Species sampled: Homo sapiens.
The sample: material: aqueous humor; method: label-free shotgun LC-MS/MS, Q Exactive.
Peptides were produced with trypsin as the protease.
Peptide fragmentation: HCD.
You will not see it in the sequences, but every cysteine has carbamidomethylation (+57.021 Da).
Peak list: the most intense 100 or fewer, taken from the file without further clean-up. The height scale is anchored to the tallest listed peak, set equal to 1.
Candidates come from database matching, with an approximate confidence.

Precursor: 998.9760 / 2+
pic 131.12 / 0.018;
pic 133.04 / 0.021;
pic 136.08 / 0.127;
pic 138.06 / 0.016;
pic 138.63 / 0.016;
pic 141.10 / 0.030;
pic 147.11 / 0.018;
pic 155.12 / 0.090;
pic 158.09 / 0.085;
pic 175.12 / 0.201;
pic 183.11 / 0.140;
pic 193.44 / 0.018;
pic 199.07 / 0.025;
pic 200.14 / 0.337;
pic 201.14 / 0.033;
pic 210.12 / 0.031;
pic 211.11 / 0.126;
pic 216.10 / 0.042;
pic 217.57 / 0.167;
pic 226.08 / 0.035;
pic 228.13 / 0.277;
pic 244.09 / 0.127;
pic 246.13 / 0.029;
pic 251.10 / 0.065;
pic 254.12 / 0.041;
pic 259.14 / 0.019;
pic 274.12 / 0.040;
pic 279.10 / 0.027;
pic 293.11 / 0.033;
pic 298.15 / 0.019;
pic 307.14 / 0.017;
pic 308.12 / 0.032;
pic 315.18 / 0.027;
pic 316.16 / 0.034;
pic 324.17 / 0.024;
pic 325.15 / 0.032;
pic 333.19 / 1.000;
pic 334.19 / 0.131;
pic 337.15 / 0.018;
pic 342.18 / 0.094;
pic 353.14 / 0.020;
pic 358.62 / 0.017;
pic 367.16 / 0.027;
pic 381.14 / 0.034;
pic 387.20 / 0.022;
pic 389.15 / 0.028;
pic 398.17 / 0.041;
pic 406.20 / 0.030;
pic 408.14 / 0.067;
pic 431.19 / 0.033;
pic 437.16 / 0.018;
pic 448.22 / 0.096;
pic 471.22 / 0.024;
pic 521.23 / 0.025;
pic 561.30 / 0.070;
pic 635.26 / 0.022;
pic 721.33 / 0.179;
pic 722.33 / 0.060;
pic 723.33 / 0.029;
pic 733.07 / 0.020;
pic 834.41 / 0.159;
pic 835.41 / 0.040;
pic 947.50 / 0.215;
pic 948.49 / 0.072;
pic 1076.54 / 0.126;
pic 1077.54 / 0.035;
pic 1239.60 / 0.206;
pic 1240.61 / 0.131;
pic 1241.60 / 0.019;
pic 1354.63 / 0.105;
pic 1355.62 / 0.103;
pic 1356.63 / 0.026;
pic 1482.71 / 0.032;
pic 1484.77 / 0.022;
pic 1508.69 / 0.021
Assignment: [Carbamyl]-NLNEKDYELLCLDGTR as its M+1 isotope - 0.90
Share of listed intensity explained: 77% | Protein: Serotransferrin (TF, P02787) | Position in protein: 572-587 | Residues the ladder does not order: N1-E4, G14-T15
Ions assigned: [(133.04, "imm. C(cam)"), (136.08, "imm. Y"), (158.09, "y1-NH3"), (175.12, "y1"), (200.14, "internal-LN-CO"), (201.14, "internal-LN-CO isotope"), (216.10, "internal-NE-CO"), (226.08, "internal-NE-H2O"), (228.13, "internal-LN"), (244.09, "internal-NE"), (246.13, "internal-LC-CO"), (251.10, "internal-DY-CO"), (259.14, "y2-NH3"), (274.12, "internal-LC"), (279.10, "internal-DY"), (293.11, "internal-YE"), (315.18, "y3-H2O"), (316.16, "y3-NH3"), (333.19, "y3"), (334.19, "y3 isotope"), (387.20, "internal-LLC"), (389.15, "internal-CLD"), (406.20, "internal-YEL"), (408.14, "internal-DYE"), (431.19, "y4-NH3"), (448.22, "y4"), (521.23, "internal-DYEL"), (561.30, "y5"), (721.33, "y6"), (722.33, "y6 isotope"), (834.41, "y7"), (835.41, "y7 isotope"), (947.50, "y8"), (948.49, "y8 isotope"), (1076.54, "y9"), (1239.60, "y10"), (1240.61, "y10 isotope"), (1354.63, "y11"), (1355.62, "y11 isotope"), (1356.63, "y11 2nd isotope"), (1482.71, "y12")]